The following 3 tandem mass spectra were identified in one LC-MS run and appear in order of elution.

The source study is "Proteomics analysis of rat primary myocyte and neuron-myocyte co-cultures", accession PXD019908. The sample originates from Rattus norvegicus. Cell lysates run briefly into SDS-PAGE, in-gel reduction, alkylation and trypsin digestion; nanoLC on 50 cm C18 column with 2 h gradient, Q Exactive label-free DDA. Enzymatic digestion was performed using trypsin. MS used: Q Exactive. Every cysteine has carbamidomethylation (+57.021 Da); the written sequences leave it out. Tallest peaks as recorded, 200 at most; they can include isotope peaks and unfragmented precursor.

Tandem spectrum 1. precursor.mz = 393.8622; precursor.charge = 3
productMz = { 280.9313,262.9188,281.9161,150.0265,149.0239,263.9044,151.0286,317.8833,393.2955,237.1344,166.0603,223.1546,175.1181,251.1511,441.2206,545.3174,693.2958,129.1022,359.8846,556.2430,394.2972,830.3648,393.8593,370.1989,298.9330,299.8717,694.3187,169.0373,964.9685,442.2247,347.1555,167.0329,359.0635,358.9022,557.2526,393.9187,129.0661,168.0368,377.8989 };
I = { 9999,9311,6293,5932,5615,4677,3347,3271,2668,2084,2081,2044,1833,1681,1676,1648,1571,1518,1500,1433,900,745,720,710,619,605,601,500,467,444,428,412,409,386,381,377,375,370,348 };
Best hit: VHIHHDHER, probability 90%
Assigned peaks: 237.13: b2+, 175.12: y1+, 441.22: y3+, 693.30: y5+, 556.24: y4+, 830.36: y6+, 393.86: prec+++, 442.22: y3+ 13C, 347.16: y5++

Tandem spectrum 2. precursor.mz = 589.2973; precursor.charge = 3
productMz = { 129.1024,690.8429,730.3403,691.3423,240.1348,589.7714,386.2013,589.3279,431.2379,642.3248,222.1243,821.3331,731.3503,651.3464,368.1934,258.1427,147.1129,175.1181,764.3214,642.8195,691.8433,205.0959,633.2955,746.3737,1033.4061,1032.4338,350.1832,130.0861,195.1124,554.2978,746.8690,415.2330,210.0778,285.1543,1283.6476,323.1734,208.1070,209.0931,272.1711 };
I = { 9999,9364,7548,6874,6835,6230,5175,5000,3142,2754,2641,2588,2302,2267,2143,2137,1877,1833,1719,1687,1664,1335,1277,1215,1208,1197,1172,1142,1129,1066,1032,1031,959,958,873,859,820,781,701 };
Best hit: EKQPPSGPSKPSDGQAR, probability 90%
Assigned peaks: 690.84: y14++, 730.34: y7+, 691.34: y14++ 13C, 240.13: b2-H2O+, 386.20: b3+, 431.24: y4+, 642.32: y13++, 731.35: y7+ 13C, 368.19: b3-H2O+, 258.14: b2+, 175.12: y1+, 691.84: y14++ 13C2, 633.30: y6+, 746.37: y15-NH3++, 195.11: int PP, 746.87: y15-NH3++ 13C, 1283.65: y13+

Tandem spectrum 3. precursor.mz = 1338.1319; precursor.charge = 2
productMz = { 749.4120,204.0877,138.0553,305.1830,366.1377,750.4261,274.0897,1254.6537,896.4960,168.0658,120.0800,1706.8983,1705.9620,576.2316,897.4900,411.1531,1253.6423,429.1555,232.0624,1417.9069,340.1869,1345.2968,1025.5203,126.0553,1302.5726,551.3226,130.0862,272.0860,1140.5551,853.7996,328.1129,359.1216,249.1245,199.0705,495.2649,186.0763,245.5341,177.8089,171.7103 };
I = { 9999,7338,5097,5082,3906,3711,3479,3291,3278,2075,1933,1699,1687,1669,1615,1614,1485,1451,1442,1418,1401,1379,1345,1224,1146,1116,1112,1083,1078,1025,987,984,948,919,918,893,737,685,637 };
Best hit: ESETFSDSSPIEIIDEFPTFVSAK, probability 90%
Assigned peaks: 749.41: y7+, 305.18: y3+, 896.50: y8+, 120.08: immonium F, 576.23: b5-H2O+, 1253.64: y11+, 429.16: b4-H2O+, 340.19: int PIE, 1025.52: y9+, 551.32: y5+, 130.09: y1-NH3+, 1140.56: y10+, 328.11: b3-H2O+, 199.07: b2-H2O+